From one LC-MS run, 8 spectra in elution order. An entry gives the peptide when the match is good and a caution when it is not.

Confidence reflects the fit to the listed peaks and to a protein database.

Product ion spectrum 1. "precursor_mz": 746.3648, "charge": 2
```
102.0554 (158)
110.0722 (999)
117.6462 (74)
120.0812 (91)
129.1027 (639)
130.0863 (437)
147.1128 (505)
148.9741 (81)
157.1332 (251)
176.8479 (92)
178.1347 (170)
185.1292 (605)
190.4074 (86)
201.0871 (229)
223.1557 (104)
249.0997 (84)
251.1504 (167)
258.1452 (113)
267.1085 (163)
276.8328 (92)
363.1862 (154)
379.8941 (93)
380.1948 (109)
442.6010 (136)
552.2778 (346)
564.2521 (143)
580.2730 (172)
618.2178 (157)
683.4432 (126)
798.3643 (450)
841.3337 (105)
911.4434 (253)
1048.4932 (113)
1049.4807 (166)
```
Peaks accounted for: 147.1128 [y(1) +K]; 363.1862 [y(3) +SE]; 564.2521 [y(5) +SN]; 798.3643 [y(7) +SF]; 911.4434 [y(8) +L]; 1048.4932 [y(9) +H]; 185.1292 [b(2) +IA]; 580.2730 [b(5) +EEH]; 129.1027 [y(1)-H2O]; 130.0863 [y(1)-NH3]; 258.1452 [y(2)-H2O]; 157.1332 [a(2)]; 552.2778 [a(5)]; 201.0871 [internal AE]; 223.1557 [internal HL-CO]; 249.0997 [internal EH-H2O]; 251.1504 [internal HL]; 267.1085 [internal EH]; 380.1948 [internal EHL]; 102.0554 [immonium E]; 110.0722 [immonium H]; 120.0812 [immonium F]
Potential peptides:
1. IAEEHLSFSNSEK as its M+1 isotope - 99%
Calculated monoisotopic mass: 1489.7049 Da; Matched intensity: 82%; Measured neutral mass: 1490.715 Da (M+1 peak); Residues whose order the peaks leave open: I1-A2, S7-F8, S9-N10, S11-E12

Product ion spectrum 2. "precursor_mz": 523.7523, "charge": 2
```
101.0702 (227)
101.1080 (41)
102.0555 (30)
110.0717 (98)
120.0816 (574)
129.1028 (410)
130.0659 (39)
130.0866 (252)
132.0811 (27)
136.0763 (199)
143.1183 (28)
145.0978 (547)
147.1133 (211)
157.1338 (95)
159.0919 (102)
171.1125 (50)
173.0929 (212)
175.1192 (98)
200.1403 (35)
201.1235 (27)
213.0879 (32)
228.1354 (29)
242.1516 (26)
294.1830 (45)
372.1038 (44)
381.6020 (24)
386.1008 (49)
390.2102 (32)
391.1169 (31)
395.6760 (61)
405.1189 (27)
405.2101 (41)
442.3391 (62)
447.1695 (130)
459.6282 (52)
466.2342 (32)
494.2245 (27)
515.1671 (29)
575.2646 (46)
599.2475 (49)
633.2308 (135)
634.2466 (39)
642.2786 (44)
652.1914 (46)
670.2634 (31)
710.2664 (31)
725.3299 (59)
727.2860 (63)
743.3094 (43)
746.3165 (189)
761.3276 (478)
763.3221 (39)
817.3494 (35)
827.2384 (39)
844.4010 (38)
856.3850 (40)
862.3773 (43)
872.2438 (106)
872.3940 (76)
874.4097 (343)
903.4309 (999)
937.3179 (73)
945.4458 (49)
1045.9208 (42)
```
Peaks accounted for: 147.1133 [y(1) +K]; 294.1830 [y(2) +F]; 761.3276 [y(6)]; 874.4097 [y(7) +I]; 945.4458 [y(8) +A]; 173.0929 [b(2) +TA]; 494.2245 [b(5) +IGE(na)]; 129.1028 [y(1)-H2O]; 130.0866 [y(1)-NH3]; 405.2101 [y(3)-NH3]; 743.3094 [y(6)-H2O]; 145.0978 [a(2)]; 242.1516 [internal AIG]; 101.0702 [immonium Q]; 101.1080 [immonium K]; 120.0816 [immonium F]
Potential peptides:
1. TAIGEMQFK plus a sodium ion in place of a proton (+21.982 Da), site not determined - 90%
Measured neutral mass: 1045.490 Da

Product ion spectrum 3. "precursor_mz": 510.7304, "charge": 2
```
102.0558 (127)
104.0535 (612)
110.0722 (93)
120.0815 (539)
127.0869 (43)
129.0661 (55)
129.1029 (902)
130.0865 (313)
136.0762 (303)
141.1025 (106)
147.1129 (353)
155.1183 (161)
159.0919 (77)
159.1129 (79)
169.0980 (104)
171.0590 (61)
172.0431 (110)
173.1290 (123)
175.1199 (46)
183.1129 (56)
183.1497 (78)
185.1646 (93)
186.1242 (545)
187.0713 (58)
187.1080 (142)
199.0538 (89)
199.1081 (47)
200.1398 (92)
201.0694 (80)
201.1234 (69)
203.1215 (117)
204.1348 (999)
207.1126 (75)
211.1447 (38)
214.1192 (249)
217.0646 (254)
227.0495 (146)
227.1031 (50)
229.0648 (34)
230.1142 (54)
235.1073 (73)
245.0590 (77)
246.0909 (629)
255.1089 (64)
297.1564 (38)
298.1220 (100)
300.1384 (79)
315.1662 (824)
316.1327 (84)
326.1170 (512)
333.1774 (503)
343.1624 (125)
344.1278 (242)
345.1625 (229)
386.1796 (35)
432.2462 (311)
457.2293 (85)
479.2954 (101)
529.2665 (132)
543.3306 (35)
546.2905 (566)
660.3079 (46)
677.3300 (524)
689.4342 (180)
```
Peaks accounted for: 147.1129 [y(1) +K]; 204.1348 [y(2) +G]; 333.1774 [y(3) +E]; 432.2462 [y(4) +V]; 546.2905 [y(5) +N]; 677.3300 [y(6) +M]; 245.0590 [b(2) +C(pyrocam)T]; 344.1278 [b(3) +V]; 129.1029 [y(1)-H2O]; 130.0865 [y(1)-NH3]; 186.1242 [y(2)-H2O]; 187.1080 [y(2)-NH3]; 315.1662 [y(3)-H2O]; 529.2665 [y(5)-NH3]; 660.3079 [y(6)-NH3]; 227.0495 [b(2)-H2O]; 326.1170 [b(3)-H2O]; 217.0646 [a(2)]; 316.1327 [a(3)]; 173.1290 [internal TV-CO]; 183.1129 [internal TV-H2O]; 187.0713 [internal EG]; 201.1234 [internal TV]; 214.1192 [internal NV]; 246.0909 [internal MN]; 343.1624 [internal NVE]; 345.1625 [internal VMN]; 102.0558 [immonium E]; 104.0535 [immonium M]
Potential peptides:
1. C(pyrocam)TVMNVEGK - 75%
2. something unlisted - 25%
Measured neutral mass: 1019.446 Da

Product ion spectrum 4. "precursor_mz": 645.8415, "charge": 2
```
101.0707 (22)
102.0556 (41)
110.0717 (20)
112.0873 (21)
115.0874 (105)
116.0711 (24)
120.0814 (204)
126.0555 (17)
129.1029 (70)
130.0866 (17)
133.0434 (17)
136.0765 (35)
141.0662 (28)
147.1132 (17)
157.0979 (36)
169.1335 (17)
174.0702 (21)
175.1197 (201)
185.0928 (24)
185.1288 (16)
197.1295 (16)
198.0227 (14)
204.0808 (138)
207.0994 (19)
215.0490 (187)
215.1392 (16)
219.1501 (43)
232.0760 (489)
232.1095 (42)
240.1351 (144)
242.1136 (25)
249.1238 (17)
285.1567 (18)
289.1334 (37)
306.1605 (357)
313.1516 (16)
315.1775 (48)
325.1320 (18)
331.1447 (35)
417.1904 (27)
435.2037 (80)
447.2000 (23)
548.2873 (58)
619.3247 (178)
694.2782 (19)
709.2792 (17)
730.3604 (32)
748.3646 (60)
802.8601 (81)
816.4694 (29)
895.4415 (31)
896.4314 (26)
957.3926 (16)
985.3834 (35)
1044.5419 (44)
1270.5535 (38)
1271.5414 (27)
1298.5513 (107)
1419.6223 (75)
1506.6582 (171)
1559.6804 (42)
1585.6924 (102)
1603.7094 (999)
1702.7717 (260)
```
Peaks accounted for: -
Potential peptides: unassigned
Measured neutral mass: 1289.668 Da

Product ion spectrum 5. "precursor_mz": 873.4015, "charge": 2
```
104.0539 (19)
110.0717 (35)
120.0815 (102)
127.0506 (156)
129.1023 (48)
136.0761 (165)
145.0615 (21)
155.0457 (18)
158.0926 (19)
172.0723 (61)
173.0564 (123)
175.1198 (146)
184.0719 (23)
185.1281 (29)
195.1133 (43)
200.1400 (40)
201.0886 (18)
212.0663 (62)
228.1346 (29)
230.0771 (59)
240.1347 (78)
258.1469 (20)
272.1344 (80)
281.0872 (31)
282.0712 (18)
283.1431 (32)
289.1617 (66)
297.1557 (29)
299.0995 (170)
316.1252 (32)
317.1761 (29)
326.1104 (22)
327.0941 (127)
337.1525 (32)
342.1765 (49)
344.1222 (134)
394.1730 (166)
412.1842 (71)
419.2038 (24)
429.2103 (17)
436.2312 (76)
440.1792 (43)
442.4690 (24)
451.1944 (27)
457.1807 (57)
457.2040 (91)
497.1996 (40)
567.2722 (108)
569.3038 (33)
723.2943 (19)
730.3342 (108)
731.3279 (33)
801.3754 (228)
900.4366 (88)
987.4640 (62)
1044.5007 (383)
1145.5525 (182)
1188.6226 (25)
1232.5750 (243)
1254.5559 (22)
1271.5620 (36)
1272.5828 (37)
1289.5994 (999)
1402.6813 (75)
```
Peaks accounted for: 175.1198 [y(1) +R]; 289.1617 [y(2) +N]; 436.2312 [y(3) +F]; 567.2722 [y(4) +M]; 730.3342 [y(5) +Y]; 801.3754 [y(6) +A]; 900.4366 [y(7) +V]; 987.4640 [y(8) +S]; 1044.5007 [y(9) +G]; 1145.5525 [y(10) +T]; 1232.5750 [y(11) +S]; 1289.5994 [y(12) +G]; 1402.6813 [y(13) +L]; 173.0564 [b(2) +N(deam)G]; 230.0771 [b(3) +G]; 344.1222 [b(4) +N]; 457.2040 [b(5) +L]; 158.0926 [y(1)-NH3]; 272.1344 [y(2)-NH3]; 419.2038 [y(3)-NH3]; 1272.5828 [y(12)-NH3]; 155.0457 [b(2)-H2O]; 212.0663 [b(3)-H2O]; 326.1104 [b(4)-H2O]; 327.0941 [b(4)-NH3]; 440.1792 [b(5)-NH3]; 497.1996 [b(6)-NH3]; 145.0615 [a(2)]; 316.1252 [a(4)]; 429.2103 [a(5)]; 172.0723 [internal GN]; 200.1400 [internal NL-CO]; 228.1346 [internal NL]; 240.1347 [internal LGS-H2O]; 258.1469 [internal LGS]; 342.1765 [internal GGNL]; 104.0539 [immonium M]; 120.0815 [immonium F]; 136.0761 [immonium Y]
Potential peptides:
1. N(deam)GGNLGSTGSVAYMFNR - 70%
2. something unlisted - 30%
Measured neutral mass: 1744.788 Da

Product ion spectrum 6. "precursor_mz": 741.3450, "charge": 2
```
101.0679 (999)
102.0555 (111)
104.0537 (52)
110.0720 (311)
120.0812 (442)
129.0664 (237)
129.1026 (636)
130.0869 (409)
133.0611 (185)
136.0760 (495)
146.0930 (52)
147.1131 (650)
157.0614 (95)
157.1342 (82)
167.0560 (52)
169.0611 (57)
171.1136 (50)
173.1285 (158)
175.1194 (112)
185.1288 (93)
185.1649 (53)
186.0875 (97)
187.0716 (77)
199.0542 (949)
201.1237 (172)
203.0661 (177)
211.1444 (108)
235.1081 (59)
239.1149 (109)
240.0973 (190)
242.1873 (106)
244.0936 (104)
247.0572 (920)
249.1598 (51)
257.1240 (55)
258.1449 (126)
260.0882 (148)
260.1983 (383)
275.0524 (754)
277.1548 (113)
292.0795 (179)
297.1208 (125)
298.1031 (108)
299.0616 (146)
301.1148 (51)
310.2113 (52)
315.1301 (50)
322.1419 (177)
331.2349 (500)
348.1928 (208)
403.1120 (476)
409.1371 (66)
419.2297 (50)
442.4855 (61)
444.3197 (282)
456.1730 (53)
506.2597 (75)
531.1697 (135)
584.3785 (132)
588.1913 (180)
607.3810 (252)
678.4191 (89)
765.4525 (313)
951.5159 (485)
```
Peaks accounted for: 147.1131 [y(1) +K]; 260.1983 [y(2) +L]; 331.2349 [y(3) +A]; 444.3197 [y(4) +L]; 607.3810 [y(5) +Y]; 678.4191 [y(6) +A]; 765.4525 [y(7) +S]; 951.5159 [y(9) +GE]; 275.0524 [b(2) +C(pyrocam)M]; 403.1120 [b(3) +Q]; 531.1697 [b(4) +Q]; 588.1913 [b(5) +G]; 129.1026 [y(1)-H2O]; 130.0869 [y(1)-NH3]; 242.1873 [y(2)-H2O]; 247.0572 [a(2)]; 157.1342 [internal LA-CO]; 169.0611 [internal GE-H2O]; 185.1288 [internal LA]; 186.0875 [internal QG]; 187.0716 [internal GE]; 235.1081 [internal AY]; 249.1598 [internal YL-CO]; 257.1240 [internal QQ]; 277.1548 [internal YL]; 297.1208 [internal QGE-H2O]; 315.1301 [internal QGE]; 322.1419 [internal SAY]; 348.1928 [internal AYL]; 419.2297 [internal AYLA]; 102.0555 [immonium E]; 104.0537 [immonium M]; 136.0760 [immonium Y]
Potential peptides:
1. C(pyrocam)MQQGESAYLALK - 75%
2. something unlisted - 25%
Measured neutral mass: 1480.675 Da

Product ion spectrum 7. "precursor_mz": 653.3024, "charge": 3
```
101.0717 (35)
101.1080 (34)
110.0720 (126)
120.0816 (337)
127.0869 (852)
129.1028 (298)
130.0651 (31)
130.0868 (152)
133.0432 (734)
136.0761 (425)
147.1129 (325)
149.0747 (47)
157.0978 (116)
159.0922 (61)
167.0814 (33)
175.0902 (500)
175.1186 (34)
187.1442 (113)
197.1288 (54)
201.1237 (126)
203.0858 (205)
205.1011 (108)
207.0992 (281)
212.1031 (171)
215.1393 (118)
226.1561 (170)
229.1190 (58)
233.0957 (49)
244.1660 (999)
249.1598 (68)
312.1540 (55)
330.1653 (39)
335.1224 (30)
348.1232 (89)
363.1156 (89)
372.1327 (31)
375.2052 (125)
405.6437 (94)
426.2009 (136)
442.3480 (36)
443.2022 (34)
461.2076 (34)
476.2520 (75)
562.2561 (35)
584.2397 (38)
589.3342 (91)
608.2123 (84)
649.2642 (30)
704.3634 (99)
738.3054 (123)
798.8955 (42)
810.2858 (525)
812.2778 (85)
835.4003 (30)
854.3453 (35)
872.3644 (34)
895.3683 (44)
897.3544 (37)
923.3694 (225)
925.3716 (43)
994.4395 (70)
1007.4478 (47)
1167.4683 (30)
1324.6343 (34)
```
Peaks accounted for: 147.1129 [y(1) +K]; 244.1660 [y(2) +P]; 375.2052 [y(3) +M]; 476.2520 [y(4) +T]; 589.3342 [y(5) +I]; 704.3634 [y(6) +D]; 835.4003 [y(7) +M]; 203.0858 [b(2) +AM]; 363.1156 [b(3) +C(cam)]; 810.2858 [b(7)]; 923.3694 [b(8) +L]; 129.1028 [y(1)-H2O]; 130.0868 [y(1)-NH3]; 226.1561 [y(2)-H2O]; 175.0902 [a(2)]; 335.1224 [a(3)]; 312.1540 [internal DIT-H2O]; 330.1653 [internal DIT]; 348.1232 [internal TMD]; 372.1327 [internal C(cam)PN]; 461.2076 [internal TMDI]; 101.1080 [immonium K]; 133.0432 [immonium C(cam)]
Potential peptides:
1. AMC(cam)PNVDLVTMDITMPK and a sodium ion in place of a proton (+21.982 Da), position not fixed by the fragments - 90%
Measured neutral mass: 1956.885 Da

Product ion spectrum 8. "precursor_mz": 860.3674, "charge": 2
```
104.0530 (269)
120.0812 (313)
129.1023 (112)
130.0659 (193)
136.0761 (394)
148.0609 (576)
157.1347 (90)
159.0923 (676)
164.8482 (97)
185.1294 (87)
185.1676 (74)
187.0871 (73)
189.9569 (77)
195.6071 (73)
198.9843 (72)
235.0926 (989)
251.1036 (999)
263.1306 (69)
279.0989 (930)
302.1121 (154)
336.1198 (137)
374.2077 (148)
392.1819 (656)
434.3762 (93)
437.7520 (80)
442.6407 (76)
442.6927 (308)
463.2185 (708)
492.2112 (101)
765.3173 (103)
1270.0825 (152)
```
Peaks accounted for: 148.0609 [y(1) +E]; 235.0926 [y(2) +S]; 279.0989 [b(2) +DY]; 392.1819 [b(3) +I]; 463.2185 [b(4) +A]; 251.1036 [a(2)]; 157.1347 [internal IA-CO]; 185.1294 [internal IA]; 302.1121 [internal DW]; 336.1198 [internal GYD]; 104.0530 [immonium M]; 136.0761 [immonium Y]; 159.0923 [immonium W]
Potential peptides:
1. DYIAVN(deam)GVGYDWMSE - 60%
2. something unlisted - 40%
Measured neutral mass: 1718.720 Da

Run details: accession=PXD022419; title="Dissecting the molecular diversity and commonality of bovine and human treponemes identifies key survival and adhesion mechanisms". Recorded for this sample: material: cell pellet. Protein cleavage by trypsin. The instrument was Q Exactive.